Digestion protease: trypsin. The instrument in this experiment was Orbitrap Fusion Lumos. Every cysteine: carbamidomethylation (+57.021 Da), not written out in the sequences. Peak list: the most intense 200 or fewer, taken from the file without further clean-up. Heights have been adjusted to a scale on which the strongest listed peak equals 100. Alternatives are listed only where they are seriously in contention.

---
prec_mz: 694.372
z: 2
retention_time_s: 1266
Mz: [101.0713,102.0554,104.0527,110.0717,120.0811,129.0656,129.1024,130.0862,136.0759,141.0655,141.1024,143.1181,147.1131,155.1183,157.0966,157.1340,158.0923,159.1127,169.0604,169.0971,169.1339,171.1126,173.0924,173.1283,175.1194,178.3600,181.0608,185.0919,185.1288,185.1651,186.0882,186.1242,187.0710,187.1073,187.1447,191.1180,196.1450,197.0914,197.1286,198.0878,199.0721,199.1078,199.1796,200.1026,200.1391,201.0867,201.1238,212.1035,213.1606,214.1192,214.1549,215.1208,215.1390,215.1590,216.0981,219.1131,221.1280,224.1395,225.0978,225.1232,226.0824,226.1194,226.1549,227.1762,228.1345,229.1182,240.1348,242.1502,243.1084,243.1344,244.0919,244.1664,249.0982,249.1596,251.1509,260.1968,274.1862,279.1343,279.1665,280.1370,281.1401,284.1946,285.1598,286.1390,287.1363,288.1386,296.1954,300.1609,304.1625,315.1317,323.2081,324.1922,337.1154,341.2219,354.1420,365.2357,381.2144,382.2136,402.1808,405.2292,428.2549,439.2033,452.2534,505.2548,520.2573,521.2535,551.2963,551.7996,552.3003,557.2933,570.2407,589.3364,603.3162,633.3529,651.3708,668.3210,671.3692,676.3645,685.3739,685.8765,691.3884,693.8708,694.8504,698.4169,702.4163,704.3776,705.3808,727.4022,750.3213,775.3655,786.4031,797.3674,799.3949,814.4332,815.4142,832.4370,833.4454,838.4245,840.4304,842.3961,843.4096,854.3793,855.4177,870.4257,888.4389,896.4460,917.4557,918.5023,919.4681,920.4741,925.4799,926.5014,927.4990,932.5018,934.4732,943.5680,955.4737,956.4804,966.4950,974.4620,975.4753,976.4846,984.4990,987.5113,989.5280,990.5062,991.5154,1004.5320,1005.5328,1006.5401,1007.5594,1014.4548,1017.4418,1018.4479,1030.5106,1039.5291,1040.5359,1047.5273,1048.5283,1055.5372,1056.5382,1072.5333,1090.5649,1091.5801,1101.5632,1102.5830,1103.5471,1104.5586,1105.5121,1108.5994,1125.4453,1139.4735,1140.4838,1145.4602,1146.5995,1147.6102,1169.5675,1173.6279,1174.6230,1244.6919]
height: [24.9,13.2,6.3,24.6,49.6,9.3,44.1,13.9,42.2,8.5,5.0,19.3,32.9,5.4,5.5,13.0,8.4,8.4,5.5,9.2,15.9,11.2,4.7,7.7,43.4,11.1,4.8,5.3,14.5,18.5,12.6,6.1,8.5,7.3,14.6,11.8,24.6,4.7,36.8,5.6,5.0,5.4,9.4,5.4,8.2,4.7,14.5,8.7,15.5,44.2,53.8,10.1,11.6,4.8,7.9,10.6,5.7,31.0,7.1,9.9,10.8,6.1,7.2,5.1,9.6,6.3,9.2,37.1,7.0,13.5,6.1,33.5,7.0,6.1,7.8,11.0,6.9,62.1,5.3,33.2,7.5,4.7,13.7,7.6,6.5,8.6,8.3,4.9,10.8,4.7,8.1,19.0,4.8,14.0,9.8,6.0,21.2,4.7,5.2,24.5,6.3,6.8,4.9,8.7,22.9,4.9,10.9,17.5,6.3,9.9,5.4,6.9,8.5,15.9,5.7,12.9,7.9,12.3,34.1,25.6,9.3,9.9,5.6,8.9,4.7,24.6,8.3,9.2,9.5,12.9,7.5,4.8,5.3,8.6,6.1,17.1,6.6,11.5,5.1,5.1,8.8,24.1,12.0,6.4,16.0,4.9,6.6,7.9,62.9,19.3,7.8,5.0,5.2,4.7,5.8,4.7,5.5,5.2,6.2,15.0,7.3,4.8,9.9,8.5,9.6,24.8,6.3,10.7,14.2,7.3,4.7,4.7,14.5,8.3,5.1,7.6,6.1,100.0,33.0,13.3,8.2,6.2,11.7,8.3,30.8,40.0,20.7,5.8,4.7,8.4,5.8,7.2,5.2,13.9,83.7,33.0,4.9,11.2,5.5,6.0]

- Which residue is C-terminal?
  R, that is, arginine.

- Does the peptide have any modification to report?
  No modification to report.

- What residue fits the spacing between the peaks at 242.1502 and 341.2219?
  Taking the difference yields 99.0717, in agreement with valine (V), residue mass 99.0684.

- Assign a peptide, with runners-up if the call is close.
    QLVGASQAIDMVR [0.99]

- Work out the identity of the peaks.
  a1: 101.0713
immonium M: 104.0527
y1-NH3: 158.0923
y1: 175.1194
int. GAS-H2O: 198.0878
a2: 214.1549
a2 iso1: 215.1590
int. GAS: 216.0981
b2-H2O: 224.1395
b2-NH3: 225.1232
int. VGA: 228.1345
b2: 242.1502
y2: 274.1862
int. ASQ: 287.1363
b3-H2O: 323.2081
b3-NH3: 324.1922
b3: 341.2219
b4-NH3: 381.2144
y3: 405.2292
b5-NH3: 452.2534
y4: 520.2573
precursor-H2O²⁺: 685.3739
precursor-H2O²⁺ iso1: 685.8765
y6: 704.3776
y6 iso1: 705.3808
y7-H2O: 814.4332
y7-NH3: 815.4142
y7: 832.4370
y7 iso1: 833.4454
y8: 919.4681
y8 iso1: 920.4741
b10-NH3: 966.4950
y9: 990.5062
y9 iso1: 991.5154
y10-NH3: 1030.5106
y10: 1047.5273
y10 iso1: 1048.5283
y11: 1146.5995
y11 iso1: 1147.6102

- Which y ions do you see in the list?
  y1, y2, y3, y4, y6, y7, y8, y9, y10 and y11.